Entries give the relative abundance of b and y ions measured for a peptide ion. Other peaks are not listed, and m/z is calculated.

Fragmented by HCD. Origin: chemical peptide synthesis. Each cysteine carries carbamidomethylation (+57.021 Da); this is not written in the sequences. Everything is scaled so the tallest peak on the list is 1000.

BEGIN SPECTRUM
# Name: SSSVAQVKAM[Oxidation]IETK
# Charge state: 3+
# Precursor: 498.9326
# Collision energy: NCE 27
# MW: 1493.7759
#m/z	relative abundance	Annotation
147.113	50	y_1
175.071	220	b_2
248.160	120	y_2
262.103	30	b_3
377.203	20	y_3
418.731	20	y_7++
468.265	60	y_8++
490.287	10	y_4
532.294	120	y_9++
567.813	710	y_10++
617.347	250	y_11++
637.323	20	y_5
660.863	1000	y_12++
704.379	180	y_13++
708.360	60	y_6
836.455	70	y_7
935.523	50	y_8
1134.619	20	y_10
END SPECTRUM

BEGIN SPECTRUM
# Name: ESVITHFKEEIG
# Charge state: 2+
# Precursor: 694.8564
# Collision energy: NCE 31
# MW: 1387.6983
#m/z	relative abundance	Annotation
189.123	560	y_2
217.082	680	b_2
316.150	973	b_3
429.234	227	b_4
430.219	253	y_7++
480.743	307	y_8++
530.282	107	b_5
536.277	267	b_9++
537.285	387	y_9++
575.304	520	y_5
586.819	387	y_10++
600.798	854	b_10++
630.335	200	y_11++
657.340	560	b_11++
667.341	147	b_6
722.372	467	y_6
814.409	347	b_7
859.431	747	y_7
942.504	307	b_8
960.479	1000	y_8
1071.547	187	b_9
1073.563	400	y_9
1172.631	147	y_10
1200.589	680	b_10
END SPECTRUM

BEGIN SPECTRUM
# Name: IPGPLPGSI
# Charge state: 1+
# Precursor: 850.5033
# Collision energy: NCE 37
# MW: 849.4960
#m/z	relative abundance	Annotation
132.102	20	y_1
211.144	220	b_2
219.134	130	y_2
268.166	190	b_3
276.155	60	y_3
365.218	890	b_4
373.208	1000	y_4
478.302	120	b_5
486.292	50	y_5
583.345	50	y_6
632.377	10	b_7
640.366	20	y_7
719.409	20	b_8
737.419	270	y_8
END SPECTRUM

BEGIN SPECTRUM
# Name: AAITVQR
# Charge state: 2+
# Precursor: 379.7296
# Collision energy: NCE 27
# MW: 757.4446
#m/z	relative abundance	Annotation
143.081	160	b_2
175.119	80	y_1
256.166	30	b_3
303.178	80	y_2
308.692	50	y_5++
357.213	20	b_4
402.246	290	y_3
503.294	1000	y_4
616.378	440	y_5
687.415	70	y_6
END SPECTRUM

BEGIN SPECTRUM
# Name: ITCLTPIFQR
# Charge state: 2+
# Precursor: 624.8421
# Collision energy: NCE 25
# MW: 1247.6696
#m/z	relative abundance	Annotation
175.119	30	y_1
215.139	150	b_2
303.178	20	y_2
330.695	10	y_5++
375.170	280	b_3
381.219	10	y_6++
450.246	60	y_3
488.254	80	b_4
517.776	280	y_8++
563.330	10	y_4
568.300	140	y_9++
589.301	90	b_5
660.383	1000	y_5
761.430	630	y_6
874.515	330	y_7
1034.545	390	y_8
1135.593	70	y_9
END SPECTRUM

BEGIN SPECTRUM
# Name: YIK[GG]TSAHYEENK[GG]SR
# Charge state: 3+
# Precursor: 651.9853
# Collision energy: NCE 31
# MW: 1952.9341
#m/z	relative abundance	Annotation
262.151	20	y_2
277.155	90	b_2
458.238	40	b_7++
504.289	10	y_3
519.293	50	b_3
520.244	20	y_7++
539.769	10	b_8++
588.773	90	y_8++
618.332	60	y_4
624.292	30	y_9++
667.808	80	y_10++
668.812	30	b_10++
718.332	370	y_11++
747.374	90	y_5
839.401	1000	y_12++
876.417	150	y_6
895.943	160	y_13++
915.468	20	b_7
1039.480	160	y_7
1176.539	30	y_8
1247.576	10	y_9
1334.608	20	y_10
END SPECTRUM

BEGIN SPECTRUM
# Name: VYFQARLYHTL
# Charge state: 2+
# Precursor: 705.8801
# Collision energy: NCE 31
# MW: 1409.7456
#m/z	relative abundance	Annotation
132.102	30	y_1
233.150	230	y_2
263.139	420	b_2
370.208	170	y_3
410.207	60	b_3
439.748	30	b_7++
533.272	30	y_4
574.814	150	y_9++
589.809	320	b_9++
640.333	360	b_10++
656.346	150	y_10++
765.404	160	b_6
802.457	70	y_6
873.494	200	y_7
878.488	230	b_7
1001.553	280	y_8
1041.552	1000	b_8
1148.621	540	y_9
1178.611	230	b_9
1311.684	110	y_10
END SPECTRUM

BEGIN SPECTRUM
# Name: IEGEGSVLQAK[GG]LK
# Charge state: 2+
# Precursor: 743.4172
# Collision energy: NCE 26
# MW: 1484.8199
#m/z	relative abundance	Annotation
147.113	130	y_1
243.134	580	b_2
260.197	180	y_2
300.155	170	b_3
429.198	230	b_4
486.219	50	b_5
500.811	20	y_8++
502.335	220	y_3
529.322	80	y_9++
573.251	40	b_6
573.372	400	y_4
593.843	60	y_10++
622.354	870	y_11++
672.320	180	b_7
686.875	450	y_12++
701.430	560	y_5
785.404	90	b_8
814.515	1000	y_6
913.583	360	y_7
984.500	100	b_10
1000.615	270	y_8
1057.636	800	y_9
1186.679	120	y_10
1226.638	120	b_11
1243.700	800	y_11
1339.722	80	b_12
1372.743	80	y_12
END SPECTRUM

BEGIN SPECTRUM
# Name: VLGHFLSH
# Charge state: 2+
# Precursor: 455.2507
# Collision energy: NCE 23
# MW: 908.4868
#m/z	relative abundance	Annotation
156.077	520	y_1
213.160	380	b_2
243.109	120	y_2
270.181	40	b_3
320.664	120	y_5++
349.174	600	y_6++
356.193	60	y_3
405.716	520	y_7++
407.240	70	b_4
503.261	170	y_4
554.309	40	b_5
640.320	70	y_5
667.393	60	b_6
697.342	1000	y_6
754.425	110	b_7
810.426	130	y_7
END SPECTRUM

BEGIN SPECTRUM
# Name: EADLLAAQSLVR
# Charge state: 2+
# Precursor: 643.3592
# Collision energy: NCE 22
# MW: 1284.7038
#m/z	relative abundance	Annotation
175.119	80	y_1
201.087	40	b_2
274.187	80	y_2
316.114	160	b_3
387.271	40	y_3
429.198	190	b_4
429.264	20	y_8++
474.303	130	y_4
485.806	20	y_9++
542.282	280	b_5
602.362	200	y_5
613.319	150	b_6
673.399	490	y_6
684.356	70	b_7
744.436	1000	y_7
812.415	30	b_8
857.520	400	y_8
899.447	10	b_9
970.604	60	y_9
1012.531	10	b_10
1085.631	90	y_10
1111.599	20	b_11
END SPECTRUM